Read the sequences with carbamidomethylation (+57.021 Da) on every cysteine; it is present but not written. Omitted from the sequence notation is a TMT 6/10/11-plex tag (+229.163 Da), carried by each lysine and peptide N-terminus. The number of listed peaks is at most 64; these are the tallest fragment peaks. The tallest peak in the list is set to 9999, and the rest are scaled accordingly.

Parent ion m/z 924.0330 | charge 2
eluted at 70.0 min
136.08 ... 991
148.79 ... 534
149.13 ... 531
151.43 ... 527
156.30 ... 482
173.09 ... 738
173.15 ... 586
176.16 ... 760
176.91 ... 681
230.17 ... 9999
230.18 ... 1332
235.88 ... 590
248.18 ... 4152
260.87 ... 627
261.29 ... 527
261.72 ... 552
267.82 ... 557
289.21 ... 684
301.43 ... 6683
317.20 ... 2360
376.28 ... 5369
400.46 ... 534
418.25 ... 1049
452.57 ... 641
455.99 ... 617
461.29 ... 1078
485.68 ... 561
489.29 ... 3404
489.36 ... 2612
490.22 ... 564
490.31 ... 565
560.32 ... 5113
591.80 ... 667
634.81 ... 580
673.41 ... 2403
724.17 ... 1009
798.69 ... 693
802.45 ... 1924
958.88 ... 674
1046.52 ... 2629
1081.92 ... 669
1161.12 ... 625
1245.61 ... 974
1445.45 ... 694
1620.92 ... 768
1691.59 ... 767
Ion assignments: y_1 +K 376.28; y_2 +L 489.36; b_1 +S 317.20; b_2 +T 418.25; b_3 +A 489.29; b_4 +A 560.32; b_5 +L 673.41; b_6 +E 802.45; b_8 +ED 1046.52; b_10 +AQ 1245.61; a_1 289.21; a_3 461.29; int TA 173.09; tag ion 230.17
Proposed peptides: {"STAALEEDAQILK": 0.99}
Molecular formula: C75[13C]8H141N17[15N]2O27; Theoretical neutral mass: 1846.0453 Da; Precursor error: +3.3 ppm; Backbone bonds with an ion: 10 of 12; Measured neutral mass: 1846.051 Da; Stretches of unproven order: E7-D8, A9-Q10

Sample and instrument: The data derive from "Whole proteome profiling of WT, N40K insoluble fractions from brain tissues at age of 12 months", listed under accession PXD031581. The biological material was derived from Mus musculus. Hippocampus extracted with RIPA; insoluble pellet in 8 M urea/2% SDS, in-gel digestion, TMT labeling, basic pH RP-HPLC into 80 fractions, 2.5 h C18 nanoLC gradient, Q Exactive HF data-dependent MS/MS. Experimental condition: run type: fraction series; material: hippocampus; time: 12 months of age; extract: RIPA-insoluble fraction (8 M urea, 2% SDS); tmt mix: wild type and N40K transgenic; fraction: 33. Peptides were generated by digestion with trypsin. Measured on Q Exactive HF (HCD).